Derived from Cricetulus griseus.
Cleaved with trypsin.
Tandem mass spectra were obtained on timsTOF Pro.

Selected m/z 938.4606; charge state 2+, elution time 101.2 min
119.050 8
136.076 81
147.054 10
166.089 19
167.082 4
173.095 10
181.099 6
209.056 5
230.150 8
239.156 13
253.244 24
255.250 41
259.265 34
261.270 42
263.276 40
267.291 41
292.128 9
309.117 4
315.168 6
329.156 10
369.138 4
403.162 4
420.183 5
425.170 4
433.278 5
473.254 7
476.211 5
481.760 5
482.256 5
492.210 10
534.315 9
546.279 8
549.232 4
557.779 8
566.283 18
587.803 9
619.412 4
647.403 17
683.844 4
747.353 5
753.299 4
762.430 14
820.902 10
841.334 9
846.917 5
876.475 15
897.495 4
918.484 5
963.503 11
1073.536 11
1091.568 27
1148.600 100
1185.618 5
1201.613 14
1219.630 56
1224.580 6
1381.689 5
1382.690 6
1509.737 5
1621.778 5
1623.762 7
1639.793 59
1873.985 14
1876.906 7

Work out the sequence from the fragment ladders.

The precursor is at m/z 938.4606, its charge is 2+, and its neutral mass is 1874.907 Da.

b ladder, read from the N-terminal end, beginning with a proton (1.007):
b1 433.278: +432.271 = Q with the terminal +304.21
b2 534.315: +101.037 = T
b3 647.403: +113.088 = L/I
b4 762.430: +115.027 = D
b5 876.475: +114.045 = N
b6 963.503: +87.028 = S
b7 1091.568: +128.065 = Q
b8 1148.600: +57.032 = G
b9 1219.630: +71.030 = A
b10 1382.690: +163.060 = Y
b12 1639.793: +257.103 = perhaps A + W, or C(+57.02) + P, or E + Q (order unknown)
What is left from the last b ion to MH+ less water: 218.11 = perhaps A + F (order unknown)

So far the sequence reads (tmtpro)-QTLDNSQGAY(257.103 Da)(218.11 Da), with masses in place of the unread parts. I and L are not distinguished.

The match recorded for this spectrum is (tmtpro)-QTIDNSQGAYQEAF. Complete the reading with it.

QE accounts for the 257.103 gap (calc. 257.101).
AF accounts for the 218.11 gap (calc. 218.106).
Peptide mass: 1874.897 Da (calculated).

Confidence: 0.90
Identified fragments:
imm(Y): 136.08
y1: 166.09
int(YQ): 292.13
b1: 433.28
y4-18: 476.21
int(AYQE): 492.21
b2: 534.32
a3: 619.41
b3: 647.40
b4: 762.43
b5: 876.48
b6: 963.50
b7-18: 1073.54
b7: 1091.57
b8: 1148.60
b9-18: 1201.61
b9: 1219.63
b10: 1382.69
b12-18: 1621.78
b12: 1639.79